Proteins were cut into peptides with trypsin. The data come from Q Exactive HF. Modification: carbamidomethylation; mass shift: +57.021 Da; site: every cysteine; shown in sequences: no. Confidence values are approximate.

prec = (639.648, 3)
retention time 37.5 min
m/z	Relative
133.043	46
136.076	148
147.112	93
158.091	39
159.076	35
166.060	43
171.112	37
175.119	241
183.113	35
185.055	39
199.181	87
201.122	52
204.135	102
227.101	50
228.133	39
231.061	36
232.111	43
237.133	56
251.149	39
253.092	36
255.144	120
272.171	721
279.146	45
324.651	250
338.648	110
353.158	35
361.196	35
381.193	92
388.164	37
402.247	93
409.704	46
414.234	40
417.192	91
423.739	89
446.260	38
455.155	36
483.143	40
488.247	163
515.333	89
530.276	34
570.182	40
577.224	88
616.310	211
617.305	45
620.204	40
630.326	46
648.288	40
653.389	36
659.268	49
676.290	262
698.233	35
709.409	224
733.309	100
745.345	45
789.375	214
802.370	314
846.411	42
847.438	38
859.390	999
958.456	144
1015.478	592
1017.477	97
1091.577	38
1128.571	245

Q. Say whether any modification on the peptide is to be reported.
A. Nope.

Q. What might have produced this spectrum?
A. CKQCVIIGVGGEQSEPR (prob. 99%)

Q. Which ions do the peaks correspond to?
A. 133.043 a(1); 158.091 y(1)-NH3; 171.112 internal IG; 175.119 y(1); 227.101 internal EP; 255.144 y(2)-NH3; 272.171 y(2); 338.648 b(5)++; 388.164 internal QCV; 417.192 b(3); 488.247 y(4); 577.224 b(4); 616.310 y(5); 659.268 b(5)-NH3; 676.290 b(5); 745.345 y(6); 789.375 b(6); 802.370 y(7); 859.390 y(8); 958.456 y(9); 1015.478 y(10); 1128.571 y(11)

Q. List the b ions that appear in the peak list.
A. b3, b4, b5 and b6.

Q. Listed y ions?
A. y1, y2, y4, y5, y6, y7, y8, y9, y10 and y11.